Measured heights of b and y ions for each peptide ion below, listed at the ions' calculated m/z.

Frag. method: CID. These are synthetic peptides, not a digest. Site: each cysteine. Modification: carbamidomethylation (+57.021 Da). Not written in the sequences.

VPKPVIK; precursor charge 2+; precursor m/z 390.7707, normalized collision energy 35
147.113 3 y1
197.128 5 b2
260.197 1 y2
292.710 8 y5²⁺
325.223 3 b3
341.237 100 y6²⁺
359.265 1 y3
456.318 10 y4
521.345 2 b5
584.413 12 y5
634.429 9 b6
681.466 15 y6

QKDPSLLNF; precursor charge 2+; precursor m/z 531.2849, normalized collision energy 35
166.086 33 y1
280.129 67 y2
372.188 17 b3
393.213 33 y3
448.745 100 b8²⁺
506.297 17 y4
669.357 17 b6
690.382 25 y6
782.441 42 b7
805.409 25 y7
896.484 25 b8

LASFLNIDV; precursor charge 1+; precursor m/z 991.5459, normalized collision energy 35
532.313 11 b5
646.356 11 b6
759.440 100 b7
807.425 11 y7
874.467 67 b8

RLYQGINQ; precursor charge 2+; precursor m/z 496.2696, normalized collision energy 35
147.076 4 y1
261.119 48 y2
270.192 3 b2
366.214 5 b6²⁺
374.203 3 y3
423.235 10 b7²⁺
431.225 15 y4
433.256 16 b3
559.283 12 y5
561.314 19 b4
618.336 6 b5
722.347 2 y6
731.420 100 b6
845.463 28 b7

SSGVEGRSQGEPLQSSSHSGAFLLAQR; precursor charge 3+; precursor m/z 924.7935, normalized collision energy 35
303.178 4 y2
331.161 1 b4
374.215 12 y3
460.204 1 b5
487.299 14 y4
550.304 14 y10²⁺
586.271 6 b12²⁺
593.820 7 y11²⁺
600.383 13 y5
637.336 6 y12²⁺
642.813 4 b13²⁺
673.326 11 b7
680.852 10 y13²⁺
706.842 9 b14²⁺
744.881 7 y14²⁺
747.451 23 y6
750.358 4 b15²⁺
760.358 5 b8
793.874 1 b16²⁺
801.423 3 y15²⁺
818.488 12 y7
837.390 4 b17²⁺
849.950 83 y16²⁺
875.510 70 y8
888.417 15 b9
905.919 27 b18²⁺
914.471 10 y17²⁺
942.982 18 y18²⁺
945.438 8 b10
949.435 26 b19²⁺
962.542 80 y9
977.946 4 b20²⁺
1007.011 1 y19²⁺
1013.465 22 b21²⁺
1050.527 11 y20²⁺
1074.481 100 b11
1086.999 26 b22²⁺
1099.601 32 y10
1128.578 2 y21²⁺
1143.541 10 b23²⁺
1157.088 6 y22²⁺
1171.534 3 b12
1186.633 22 y11
1200.083 23 b24²⁺
1221.610 11 y23²⁺
1235.601 12 b25²⁺
1271.144 1 y24²⁺
1273.665 21 y12
1284.618 20 b13
1299.631 14 b26²⁺
1343.171 9 y26²⁺
1360.697 20 y13
1412.676 15 b14
1488.755 4 y14
1499.708 6 b15
1586.740 7 b16
1601.839 1 y15
1673.773 10 b17